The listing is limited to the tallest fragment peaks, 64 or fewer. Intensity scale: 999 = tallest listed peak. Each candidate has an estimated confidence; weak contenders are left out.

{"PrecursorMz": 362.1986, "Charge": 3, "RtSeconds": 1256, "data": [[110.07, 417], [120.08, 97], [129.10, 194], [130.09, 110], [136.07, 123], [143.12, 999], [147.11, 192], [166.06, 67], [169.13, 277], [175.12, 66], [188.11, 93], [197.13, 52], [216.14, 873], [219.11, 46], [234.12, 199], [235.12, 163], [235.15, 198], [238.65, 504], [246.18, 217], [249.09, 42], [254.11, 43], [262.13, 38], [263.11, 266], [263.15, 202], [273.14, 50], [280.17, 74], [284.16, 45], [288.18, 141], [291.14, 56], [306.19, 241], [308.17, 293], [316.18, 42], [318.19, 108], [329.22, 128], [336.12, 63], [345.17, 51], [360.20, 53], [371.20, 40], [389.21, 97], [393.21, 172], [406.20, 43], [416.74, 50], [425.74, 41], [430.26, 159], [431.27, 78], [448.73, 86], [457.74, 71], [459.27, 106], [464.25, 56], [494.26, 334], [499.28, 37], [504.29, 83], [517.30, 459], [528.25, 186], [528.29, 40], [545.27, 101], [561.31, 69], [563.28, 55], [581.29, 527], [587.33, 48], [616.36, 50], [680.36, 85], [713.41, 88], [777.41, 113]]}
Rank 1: (cam)-IHPVSTM(ox)VK
Conf.: fairly confident, 85%
Alternative assignments: none found
Chemical formula: C47H81N13O14S
Calculated monoisotopic mass: 1083.5747 Da
Share of listed intensity explained: 51%
Bond coverage: 8 of 8
Taxon: Homo sapiens
Neutral mass: 1083.574 Da
Peak annotations: {"imm. H": 110.07, "y1-H2O": 129.10, "y1-NH3": 130.09, "a1": 143.12, "y1": 147.11, "y2": 246.18, "a2": 280.17, "internal PVS": 284.16, "b2": 308.17, "y3-CH4SO": 329.22, "internal STM(ox)": 336.12, "y7++": 389.21, "y3": 393.21, "y8-CH4SO++": 425.74, "y4-CH4SO": 430.26, "y8-H2O++": 448.73, "y8++": 457.74, "y4": 494.26, "b4": 504.29, "y5-CH4SO": 517.30, "y5-H2O": 563.28, "y5": 581.29, "y6-CH4SO": 616.36, "y6": 680.36, "y7-CH4SO": 713.41, "y7": 777.41}

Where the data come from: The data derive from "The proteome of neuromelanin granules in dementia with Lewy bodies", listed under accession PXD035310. The sample originates from Homo sapiens. Proteins were proteolysed with trypsin. Data were collected with HCD fragmentation on Orbitrap Fusion Lumos.